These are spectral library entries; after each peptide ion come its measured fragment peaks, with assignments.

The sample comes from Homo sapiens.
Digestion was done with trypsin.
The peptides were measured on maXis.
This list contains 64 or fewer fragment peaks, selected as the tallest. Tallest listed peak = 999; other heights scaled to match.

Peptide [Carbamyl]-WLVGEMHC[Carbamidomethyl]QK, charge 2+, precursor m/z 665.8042
[159.085, 30]; [260.198, 29]; [272.178, 40]; [300.875, 35]
[343.177, 163] "b2"; [366.653, 32]; [371.232, 45]; [390.219, 30]
[426.158, 27] "internal-HC[Carbamidomethyl]Q"; [435.202, 74] "y3"; [442.251, 68] "b3"; [455.265, 51]
[458.221, 33]; [461.194, 29]; [462.253, 29]; [494.723, 91] "y8++"
[499.266, 53] "b4"; [501.267, 35]; [534.244, 30]; [551.771, 58]
[554.321, 39]; [555.241, 53] "y4-NH3"; [557.756, 30]; [569.271, 45]
[572.262, 96] "y4"; [576.262, 34]; [588.295, 34]; [617.302, 46]
[628.324, 34]; [636.289, 50]; [649.394, 29]; [670.857, 31]
[685.286, 38]; [703.299, 42] "y5"; [729.325, 50]; [732.451, 33]
[741.461, 31]; [761.273, 52]; [825.106, 42]; [829.460, 27]
[842.490, 36]; [871.348, 57] "y7-H2O"; [889.367, 999] "y7"; [892.358, 31]
[941.499, 34]; [943.490, 70]; [979.548, 45]; [984.545, 36]
[988.437, 600] "y8"; [1010.445, 31]; [1047.543, 28]; [1056.416, 33]
[1069.574, 54]; [1101.511, 353] "y9"; [1103.510, 57]; [1105.570, 38]
[1123.507, 39]; [1141.601, 30]; [1156.633, 42]; [1287.592, 135]
[1312.646, 320]; [1315.621, 88]; [1330.625, 356]; [1663.755, 53]
Match confidence: 90%